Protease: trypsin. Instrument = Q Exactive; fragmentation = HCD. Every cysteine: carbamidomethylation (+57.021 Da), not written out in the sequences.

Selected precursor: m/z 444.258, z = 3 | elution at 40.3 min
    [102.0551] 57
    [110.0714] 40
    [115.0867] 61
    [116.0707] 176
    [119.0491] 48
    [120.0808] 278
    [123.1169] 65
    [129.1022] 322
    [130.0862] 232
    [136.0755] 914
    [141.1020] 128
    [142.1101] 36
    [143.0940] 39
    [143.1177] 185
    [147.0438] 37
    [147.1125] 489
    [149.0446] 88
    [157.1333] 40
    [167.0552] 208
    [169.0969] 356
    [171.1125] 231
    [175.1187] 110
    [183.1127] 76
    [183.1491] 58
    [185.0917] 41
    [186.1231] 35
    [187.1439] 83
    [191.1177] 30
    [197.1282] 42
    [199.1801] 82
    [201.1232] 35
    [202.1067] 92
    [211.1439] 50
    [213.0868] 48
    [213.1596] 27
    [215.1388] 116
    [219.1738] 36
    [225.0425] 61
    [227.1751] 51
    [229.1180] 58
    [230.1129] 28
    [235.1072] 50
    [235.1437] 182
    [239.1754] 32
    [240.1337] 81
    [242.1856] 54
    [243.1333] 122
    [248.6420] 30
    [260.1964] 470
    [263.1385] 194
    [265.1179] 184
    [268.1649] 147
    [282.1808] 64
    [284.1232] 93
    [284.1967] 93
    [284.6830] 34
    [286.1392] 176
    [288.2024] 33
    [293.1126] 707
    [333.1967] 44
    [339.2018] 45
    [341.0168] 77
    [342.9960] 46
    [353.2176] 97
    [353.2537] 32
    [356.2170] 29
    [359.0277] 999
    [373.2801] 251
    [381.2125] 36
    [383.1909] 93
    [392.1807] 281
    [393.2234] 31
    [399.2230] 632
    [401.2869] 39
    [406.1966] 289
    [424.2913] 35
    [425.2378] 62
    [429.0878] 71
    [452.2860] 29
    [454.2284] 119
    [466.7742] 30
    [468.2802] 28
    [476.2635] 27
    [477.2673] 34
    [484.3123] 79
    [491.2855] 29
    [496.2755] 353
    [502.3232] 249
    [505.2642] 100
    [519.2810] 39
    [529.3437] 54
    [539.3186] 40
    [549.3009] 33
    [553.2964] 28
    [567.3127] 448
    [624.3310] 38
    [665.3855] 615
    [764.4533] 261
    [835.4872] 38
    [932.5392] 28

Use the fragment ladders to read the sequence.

The neutral mass is 1329.752 Da for the 3+ precursor at m/z 444.258.

y fragments, read from the C-terminus, starting with one water and one proton (19.018):
y1 147.1125: +128.0947 = K
y2 260.1964: +113.0839 = L/I
y3 373.2801: +113.0837 = L/I
y4 502.3232: +129.0431 = E
y5 665.3855: +163.0623 = Y
y6 764.4533: +99.0678 = V
y7 835.4872: +71.0339 = A
y8 932.5392: +97.0520 = P
Subtract the last y ion from the whole peptide (MH+): 398.22 = a gap, left open

Starting from a proton (1.007), the b series reads from the N-terminus:
b2 171.1125: +170.1052 = perhaps A + V, or G + L/I (order unknown)
b3 284.1967: +113.0842 = L/I
b4 399.2230: +115.0263 = D
b5 496.2755: +97.0525 = P
b6 567.3127: +71.0372 = A

Sequence with mass gaps: [gap 170.1052]LDPAVYELLK. L = Leu or Ile.

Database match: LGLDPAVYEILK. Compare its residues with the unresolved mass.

LG accounts for the 170.1052 gap (calc. 170.106).
Calculated mass 1329.754 Da; observed 1329.752 Da.

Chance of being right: 0.99
Peak labels: E immonium at 102.0551, y1-H2O at 129.1022, y1-NH3 at 130.0862, Y immonium at 136.0755, int PA-CO at 141.1020, a2 at 143.1177, y1 at 147.1125, int PA at 169.0969, b2 at 171.1125, int DP-CO at 185.0917, y3++ at 187.1439, int IL-CO at 199.1801, int LD-CO at 201.1232, int DP at 213.0868, int EI-CO at 215.1388, int IL at 227.1751, int LD at 229.1180, int VY-CO at 235.1437, y2-H2O at 242.1856, int EI at 243.1333, y2 at 260.1964, int VY at 263.1385, int YE-CO at 265.1179, int PAV at 268.1649, int DPA at 284.1232, b3 at 284.1967, int GLD at 286.1392, int YE at 293.1126, y5++ at 333.1967, int EIL at 356.2170, y3 at 373.2801, b4-H2O at 381.2125, int GLDP at 383.1909, int VYE at 392.1807, b4 at 399.2230, int YEI at 406.1966, y8++ at 466.7742, a5 at 468.2802, y4-H2O at 484.3123, b5 at 496.2755, y4 at 502.3232, int VYEI at 505.2642, int YEIL at 519.2810, a6 at 539.3186, b6-H2O at 549.3009, b6 at 567.3127, y5 at 665.3855, y6 at 764.4533, y7 at 835.4872, y8 at 932.5392